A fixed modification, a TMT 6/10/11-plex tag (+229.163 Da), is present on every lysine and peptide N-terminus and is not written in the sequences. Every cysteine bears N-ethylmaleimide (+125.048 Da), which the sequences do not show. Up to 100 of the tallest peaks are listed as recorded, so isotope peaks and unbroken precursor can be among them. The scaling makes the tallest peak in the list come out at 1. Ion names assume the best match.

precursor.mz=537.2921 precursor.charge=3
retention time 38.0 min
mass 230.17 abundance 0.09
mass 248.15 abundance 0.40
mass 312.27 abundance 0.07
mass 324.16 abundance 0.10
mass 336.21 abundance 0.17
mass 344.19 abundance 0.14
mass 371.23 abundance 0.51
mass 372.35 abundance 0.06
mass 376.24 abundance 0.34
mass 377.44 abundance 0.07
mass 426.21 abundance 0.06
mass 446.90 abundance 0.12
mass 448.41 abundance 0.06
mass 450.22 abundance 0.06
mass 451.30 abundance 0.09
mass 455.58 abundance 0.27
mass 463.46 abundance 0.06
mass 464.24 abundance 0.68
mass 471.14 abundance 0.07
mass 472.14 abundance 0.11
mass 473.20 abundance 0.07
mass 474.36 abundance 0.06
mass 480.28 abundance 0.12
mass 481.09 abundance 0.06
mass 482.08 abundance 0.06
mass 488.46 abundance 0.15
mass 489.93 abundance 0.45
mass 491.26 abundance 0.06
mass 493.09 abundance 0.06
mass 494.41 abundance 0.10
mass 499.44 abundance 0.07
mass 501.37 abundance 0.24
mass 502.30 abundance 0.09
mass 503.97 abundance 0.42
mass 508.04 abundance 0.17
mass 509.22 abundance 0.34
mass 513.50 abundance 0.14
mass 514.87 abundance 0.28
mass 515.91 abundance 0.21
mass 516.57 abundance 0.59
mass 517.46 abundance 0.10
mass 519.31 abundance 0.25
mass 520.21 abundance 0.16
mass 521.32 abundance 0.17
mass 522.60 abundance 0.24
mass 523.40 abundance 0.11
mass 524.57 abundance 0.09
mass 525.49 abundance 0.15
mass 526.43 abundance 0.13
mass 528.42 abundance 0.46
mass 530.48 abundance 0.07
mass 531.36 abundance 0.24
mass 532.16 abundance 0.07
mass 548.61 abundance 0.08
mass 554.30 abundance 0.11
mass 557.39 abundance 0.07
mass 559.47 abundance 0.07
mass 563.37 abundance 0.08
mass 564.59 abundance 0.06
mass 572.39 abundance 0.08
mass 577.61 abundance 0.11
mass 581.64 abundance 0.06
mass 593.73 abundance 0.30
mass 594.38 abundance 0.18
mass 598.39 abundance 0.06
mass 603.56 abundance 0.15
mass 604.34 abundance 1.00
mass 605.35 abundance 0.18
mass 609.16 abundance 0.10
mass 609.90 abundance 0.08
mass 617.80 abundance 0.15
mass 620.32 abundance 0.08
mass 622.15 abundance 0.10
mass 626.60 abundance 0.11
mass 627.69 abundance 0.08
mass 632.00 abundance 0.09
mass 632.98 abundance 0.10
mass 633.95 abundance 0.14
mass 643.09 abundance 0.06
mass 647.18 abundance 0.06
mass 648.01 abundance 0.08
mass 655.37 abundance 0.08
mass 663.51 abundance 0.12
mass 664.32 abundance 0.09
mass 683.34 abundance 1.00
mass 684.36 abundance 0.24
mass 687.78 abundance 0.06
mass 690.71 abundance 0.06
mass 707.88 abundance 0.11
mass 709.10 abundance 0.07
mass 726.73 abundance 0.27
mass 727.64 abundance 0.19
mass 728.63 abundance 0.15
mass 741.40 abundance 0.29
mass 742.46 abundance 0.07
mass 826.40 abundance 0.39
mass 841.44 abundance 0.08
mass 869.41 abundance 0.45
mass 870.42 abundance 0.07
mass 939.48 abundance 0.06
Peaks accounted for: 376.24 (y1 +K); 604.34 (y2 +C); 741.40 (y3 +H); 371.23 (y3 2+); 464.24 (y4 2+ +W); 633.95 (y7 2+ +PLE); 344.19 (b1 +N); 554.30 (b3 +PL); 683.34 (b4 +E); 869.41 (b5 +W); 503.97 (b6 2+ +H); 617.80 (b7 2+ +C); 531.36 (precursor-H2O 3+); 377.44 (y1 isotope); 605.35 (y2 isotope); 684.36 (b4 isotope); 742.46 (y3 isotope); 870.42 (b5 isotope)
Best candidate: NPLEWHCK [0.98]
Modifications: only the fixed ones
Formula: C68[13C]8H114N16[15N]2O18S
Calculated mass: 1608.8488 Da
Precursor error: +3.5 ppm
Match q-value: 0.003
Species: Mus musculus
Observed mass: 1608.854 Da
Order not shown by the fragments: P2-L3

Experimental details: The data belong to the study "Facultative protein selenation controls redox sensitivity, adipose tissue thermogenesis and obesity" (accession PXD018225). The specimen is from Mus musculus. Protease for the digest: trypsin. Tandem mass spectra were obtained on LTQ Orbitrap Velos by means of CID fragmentation. Fragment m/z values are accurate only to about 0.5.